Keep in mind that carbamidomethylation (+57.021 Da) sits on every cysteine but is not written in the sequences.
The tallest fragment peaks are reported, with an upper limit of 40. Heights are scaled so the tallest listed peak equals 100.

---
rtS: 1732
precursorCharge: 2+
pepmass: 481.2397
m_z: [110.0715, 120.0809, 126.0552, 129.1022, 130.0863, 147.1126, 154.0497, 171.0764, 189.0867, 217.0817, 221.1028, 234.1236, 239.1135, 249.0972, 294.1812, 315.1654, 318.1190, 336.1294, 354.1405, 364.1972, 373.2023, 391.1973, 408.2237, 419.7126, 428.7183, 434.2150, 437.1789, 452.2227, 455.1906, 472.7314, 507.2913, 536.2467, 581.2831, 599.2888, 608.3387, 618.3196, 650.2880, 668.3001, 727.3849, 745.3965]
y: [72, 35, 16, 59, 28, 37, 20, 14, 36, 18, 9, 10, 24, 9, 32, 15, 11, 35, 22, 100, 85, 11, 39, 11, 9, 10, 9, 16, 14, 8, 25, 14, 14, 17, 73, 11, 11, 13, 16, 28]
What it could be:
  SEHTVNFK (99%)
Mods: none | Elemental formula: C42H64N12O14 | Calculated monoisotopic mass: 960.4665 Da | Matched intensity: 86% | Precursor neutral mass: 960.465 Da
Assigned peaks: 110.07 is imm(H) | 120.08 is imm(F) | 129.10 is y1-H2O | 130.09 is y1-NH3 | 147.11 is y1 | 189.09 is a2 | 217.08 is b2 | 221.10 is int HT-H2O | 239.11 is int HT | 294.18 is y2 | 315.17 is int TVN | 336.13 is b3-H2O | 354.14 is b3 | 364.20 is y6-H2O++ | 373.20 is y6++ | 391.20 is y3-NH3 | 408.22 is y3 | 428.72 is y7-H2O++ | 437.18 is b4-H2O | 452.22 is int HTVN | 455.19 is b4 | 472.73 is precursor-NH3++ | 507.29 is y4 | 536.25 is b5-H2O | 608.34 is y5 | 650.29 is b6-H2O | 668.30 is b6 | 727.38 is y6-H2O | 745.40 is y6

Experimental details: Sample organism: Homo sapiens. Peptide fragmentation: HCD.